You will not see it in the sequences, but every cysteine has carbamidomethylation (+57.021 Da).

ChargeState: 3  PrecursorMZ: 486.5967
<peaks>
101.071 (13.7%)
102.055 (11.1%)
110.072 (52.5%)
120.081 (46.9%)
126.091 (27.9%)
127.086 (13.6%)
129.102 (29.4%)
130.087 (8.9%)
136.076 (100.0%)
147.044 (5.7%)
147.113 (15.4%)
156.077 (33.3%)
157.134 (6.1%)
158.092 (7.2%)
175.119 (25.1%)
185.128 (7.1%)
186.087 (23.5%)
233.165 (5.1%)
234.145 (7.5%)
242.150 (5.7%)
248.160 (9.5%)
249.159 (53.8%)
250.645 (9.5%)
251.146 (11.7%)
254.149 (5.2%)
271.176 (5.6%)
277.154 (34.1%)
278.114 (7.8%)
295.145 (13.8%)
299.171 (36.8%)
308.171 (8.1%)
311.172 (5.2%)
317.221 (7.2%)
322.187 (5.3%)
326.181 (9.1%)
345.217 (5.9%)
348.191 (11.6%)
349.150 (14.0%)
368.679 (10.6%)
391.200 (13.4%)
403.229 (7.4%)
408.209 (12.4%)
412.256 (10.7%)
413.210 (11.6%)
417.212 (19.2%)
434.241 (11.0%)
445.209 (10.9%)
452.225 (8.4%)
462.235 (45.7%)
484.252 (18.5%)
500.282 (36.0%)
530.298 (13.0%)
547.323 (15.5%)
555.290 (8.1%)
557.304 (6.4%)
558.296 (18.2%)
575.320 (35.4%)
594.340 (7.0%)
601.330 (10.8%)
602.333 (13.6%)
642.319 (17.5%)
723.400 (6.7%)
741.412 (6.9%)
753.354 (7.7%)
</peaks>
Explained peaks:
* 156.077 = y1 +H
* 326.181 = y2 +K(+42.01)
* 413.210 = y3 +S
* 484.252 = y4 +A
* 555.290 = y5 +A
* 642.319 = y6 +S
* 277.154 = b2 +IY
* 391.200 = b3 +N
* 462.235 = b4 +A
* 575.320 = b5 +L
* 308.171 = y2-H2O
* 753.354 = y7-NH3
* 445.209 = b4-NH3
* 557.304 = b5-H2O
* 558.296 = b5-NH3
* 249.159 = a2
* 434.241 = a4
* 547.323 = a5
* 157.134 = AL-CO internal
* 158.092 = NA-CO internal
* 185.128 = AL internal
* 186.087 = NA internal
* 242.150 = LQ internal
* 278.114 = YN internal
* 299.171 = NAL internal
* 349.150 = YNA internal
* 412.256 = NALL internal
* 101.071 = imm. Q
* 110.072 = imm. H
* 126.091 = imm. K(ac)-NH3
* 136.076 = imm. Y
First choice: IYNALLQSAASK(+42.01)H (99%)
Mods: acetylation on K12
Formula: C65H104N18O20
Share of listed intensity explained: 62%
Bond coverage: 10 of 12
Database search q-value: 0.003
From protein: ATP synthase gamma chain (atpG, Q9K4D4)
Position in protein: 237-249
Protein's organism: Streptomyces coelicolor
Peptide ends: one end was not made by the enzyme

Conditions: The sample under study is from Streptomyces coelicolor. Recorded for this sample: strain: M145; material: mycelium cells; medium: TSB with 50 mM glucose; time: log phase, 2 days. The digest was prepared with trypsin. Spectra were acquired by HCD fragmentation; the instrument was Q Exactive HF-X.